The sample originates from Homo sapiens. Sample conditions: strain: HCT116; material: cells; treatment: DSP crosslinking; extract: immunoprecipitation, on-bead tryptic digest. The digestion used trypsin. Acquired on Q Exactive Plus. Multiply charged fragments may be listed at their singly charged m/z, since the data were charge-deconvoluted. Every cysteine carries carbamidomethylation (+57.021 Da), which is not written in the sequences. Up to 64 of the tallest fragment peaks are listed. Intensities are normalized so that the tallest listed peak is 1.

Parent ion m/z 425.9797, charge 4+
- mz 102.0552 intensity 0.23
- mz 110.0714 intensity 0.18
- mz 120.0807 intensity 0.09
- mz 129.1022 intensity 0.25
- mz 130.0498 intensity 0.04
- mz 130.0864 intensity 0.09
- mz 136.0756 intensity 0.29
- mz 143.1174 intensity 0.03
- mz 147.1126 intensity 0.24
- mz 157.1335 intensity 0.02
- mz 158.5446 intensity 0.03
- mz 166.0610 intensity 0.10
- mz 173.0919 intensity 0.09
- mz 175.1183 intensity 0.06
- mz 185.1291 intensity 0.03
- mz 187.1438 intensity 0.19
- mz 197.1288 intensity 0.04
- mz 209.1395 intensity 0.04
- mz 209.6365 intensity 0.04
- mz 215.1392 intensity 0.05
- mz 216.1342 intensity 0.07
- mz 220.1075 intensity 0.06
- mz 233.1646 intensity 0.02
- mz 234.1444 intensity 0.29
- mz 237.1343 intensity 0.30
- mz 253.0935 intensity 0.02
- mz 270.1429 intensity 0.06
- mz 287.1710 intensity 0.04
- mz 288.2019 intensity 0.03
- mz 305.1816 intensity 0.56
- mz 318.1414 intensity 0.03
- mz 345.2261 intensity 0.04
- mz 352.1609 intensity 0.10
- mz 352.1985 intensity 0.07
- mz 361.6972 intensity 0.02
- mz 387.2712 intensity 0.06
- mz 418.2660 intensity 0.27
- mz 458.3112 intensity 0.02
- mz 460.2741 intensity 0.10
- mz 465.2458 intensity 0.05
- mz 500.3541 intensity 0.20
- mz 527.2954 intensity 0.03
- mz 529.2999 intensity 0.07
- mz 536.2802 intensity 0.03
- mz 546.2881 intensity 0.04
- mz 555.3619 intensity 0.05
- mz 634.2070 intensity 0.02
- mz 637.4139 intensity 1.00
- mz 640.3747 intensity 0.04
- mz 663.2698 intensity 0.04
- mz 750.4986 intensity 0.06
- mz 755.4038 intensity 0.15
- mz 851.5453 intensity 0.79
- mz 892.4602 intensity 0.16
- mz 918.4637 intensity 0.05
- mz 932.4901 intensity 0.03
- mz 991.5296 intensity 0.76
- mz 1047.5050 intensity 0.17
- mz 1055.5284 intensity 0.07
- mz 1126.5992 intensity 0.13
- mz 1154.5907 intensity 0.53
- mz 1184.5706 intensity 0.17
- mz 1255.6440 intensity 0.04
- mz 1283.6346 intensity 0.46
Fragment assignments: y1 at 147.1126, y2 at 234.1444, y3 at 305.1816, y4 at 418.2660, y4 2+ at 209.6365, b2 at 237.1343, b3 at 352.1609, b4 at 465.2458, b5 at 536.2802, b9 at 991.5296, b10 at 1154.5907, b11 at 1283.6346, y1-H2O at 129.1022, y1-NH3 at 130.0864, y2-H2O at 216.1342, y3-H2O at 287.1710, y5-H2O at 529.2999, a2 at 209.1395, a10 at 1126.5992, a11 at 1255.6440, LA-CO internal at 157.1335, LA internal at 185.1291, HD internal at 253.0935, Imm-E at 102.0552, Imm-H at 110.0714, Imm-Y at 136.0756
Assignment: VHDLALRADYEIASK (0.99)
Elemental formula: C75H121N21O24; Precursor error: +0.2 ppm; Cleavages seen: 10 of 14; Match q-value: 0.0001; Precursor neutral mass: 1699.890 Da; Residues the ladder does not order: V1-H2, L6-D9